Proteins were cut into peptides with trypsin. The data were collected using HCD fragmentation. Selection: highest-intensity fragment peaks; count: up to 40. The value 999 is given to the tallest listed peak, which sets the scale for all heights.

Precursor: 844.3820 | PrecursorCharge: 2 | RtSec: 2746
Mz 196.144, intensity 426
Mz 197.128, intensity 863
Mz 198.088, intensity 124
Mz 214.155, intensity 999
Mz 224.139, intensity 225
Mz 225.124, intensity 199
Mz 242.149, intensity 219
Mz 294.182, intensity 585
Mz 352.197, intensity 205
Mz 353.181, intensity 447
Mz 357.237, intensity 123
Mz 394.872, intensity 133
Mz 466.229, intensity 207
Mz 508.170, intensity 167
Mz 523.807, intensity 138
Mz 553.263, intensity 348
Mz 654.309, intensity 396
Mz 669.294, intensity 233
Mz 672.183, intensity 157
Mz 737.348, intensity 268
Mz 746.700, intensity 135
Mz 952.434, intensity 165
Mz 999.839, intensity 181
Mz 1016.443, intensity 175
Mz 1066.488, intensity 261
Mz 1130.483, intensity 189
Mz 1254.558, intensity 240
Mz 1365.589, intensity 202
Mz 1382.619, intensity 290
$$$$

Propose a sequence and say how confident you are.
  QIQSTNSQM(+15.99)TSGDFK, probability 99%

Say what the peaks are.
- y2, 294.18
- y4, 466.23
- y5, 553.26
- y6, 654.31
- y9, 1016.44
- y10, 1130.48
- b2, 242.15
- y7-CH4SO, 737.35
- y9-CH4SO, 952.43
- y10-CH4SO, 1066.49
- y12-CH4SO, 1254.56
- y13-CH4SO, 1382.62
- b2-H2O, 224.14
- b2-NH3, 225.12
- b3-H2O, 352.20
- b3-NH3, 353.18
- a2, 214.16

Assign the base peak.
You are looking at a2 at m/z 214.155, which corresponds to the first 2 residues (QI), charge 1+, minus CO.